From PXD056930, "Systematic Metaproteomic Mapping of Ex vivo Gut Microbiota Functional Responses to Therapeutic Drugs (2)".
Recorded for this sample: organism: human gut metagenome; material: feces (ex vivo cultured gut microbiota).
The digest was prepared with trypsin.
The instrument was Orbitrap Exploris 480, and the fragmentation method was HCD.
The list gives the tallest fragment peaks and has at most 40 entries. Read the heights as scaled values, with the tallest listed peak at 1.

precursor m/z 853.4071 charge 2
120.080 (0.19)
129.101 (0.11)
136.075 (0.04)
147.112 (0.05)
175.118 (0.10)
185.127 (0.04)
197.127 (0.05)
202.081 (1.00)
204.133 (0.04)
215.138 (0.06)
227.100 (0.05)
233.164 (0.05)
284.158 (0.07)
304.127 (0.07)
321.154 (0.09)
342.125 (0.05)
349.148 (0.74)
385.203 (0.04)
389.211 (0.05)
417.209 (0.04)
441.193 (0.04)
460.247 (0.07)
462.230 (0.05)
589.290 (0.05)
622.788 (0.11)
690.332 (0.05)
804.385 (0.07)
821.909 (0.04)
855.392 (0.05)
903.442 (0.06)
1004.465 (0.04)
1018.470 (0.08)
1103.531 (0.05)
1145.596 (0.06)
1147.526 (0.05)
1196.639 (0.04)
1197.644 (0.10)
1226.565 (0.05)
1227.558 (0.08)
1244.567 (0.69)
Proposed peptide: SNFIPEDVNTEAGQGK, 99%
Modified residues: none
Chemical formula: C72H112N20O28
Precursor mass error: +2.4 ppm
Bonds covered: 13 of 15
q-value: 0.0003
Residues whose order the peaks leave open: S1-N2, G13-Q14
Ions assigned: {"imm. F": 120.08, "y(1)-H2O": 129.10, "y(1)": 147.11, "b(2)": 202.08, "y(2)": 204.13, "int(PE)": 227.10, "a(3)": 321.15, "int(PED)": 342.13, "b(3)": 349.15, "y(4)": 389.21, "int(PEDV)": 441.19, "y(5)": 460.25, "b(4)": 462.23, "y(6)": 589.29, "y(12)²⁺": 622.79, "y(7)": 690.33, "y(8)": 804.39, "y(9)": 903.44, "y(10)": 1018.47, "y(11)": 1147.53, "y(12)-H2O": 1226.57, "y(12)-H2O 13C": 1227.56, "y(12)": 1244.57}